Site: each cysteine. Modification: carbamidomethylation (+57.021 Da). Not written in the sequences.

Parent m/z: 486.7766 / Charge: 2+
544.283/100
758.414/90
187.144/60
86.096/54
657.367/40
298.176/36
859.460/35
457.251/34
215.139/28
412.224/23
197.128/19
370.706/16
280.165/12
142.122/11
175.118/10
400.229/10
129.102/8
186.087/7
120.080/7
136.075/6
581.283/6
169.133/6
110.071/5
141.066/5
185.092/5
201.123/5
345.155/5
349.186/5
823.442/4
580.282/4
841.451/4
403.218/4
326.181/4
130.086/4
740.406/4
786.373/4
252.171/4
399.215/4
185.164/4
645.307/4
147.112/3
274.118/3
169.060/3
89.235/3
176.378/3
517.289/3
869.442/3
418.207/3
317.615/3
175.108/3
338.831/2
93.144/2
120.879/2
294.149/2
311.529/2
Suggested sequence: ITTLSGGPAR, 0.99
PTMs: none
Theoretical neutral mass: 971.5400 Da
Mass error: -1.4 ppm
Bonds covered: 7 of 9
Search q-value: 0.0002
Observed mass: 971.539 Da
Ions assigned: y1 175.118, y4 400.229, y5 457.251, y6 544.283, y7 657.367, y8 758.414, y9 859.460, b2 215.139, y3-17 326.181, y8-18 740.406, y8-18^2 370.706, y9-18 841.451, b2-18 197.128, b3-18 298.176, a2 187.144, internal LS 201.123, internal TTLS 403.218, L/I immonium 86.096

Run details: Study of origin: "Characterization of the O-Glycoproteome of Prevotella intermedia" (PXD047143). Organism(s): Prevotella intermedia ATCC 25611 = DSM 20706. The sample: strain: ATCC 25611. Proteins were digested with trypsin. Spectra from Orbitrap Fusion Lumos.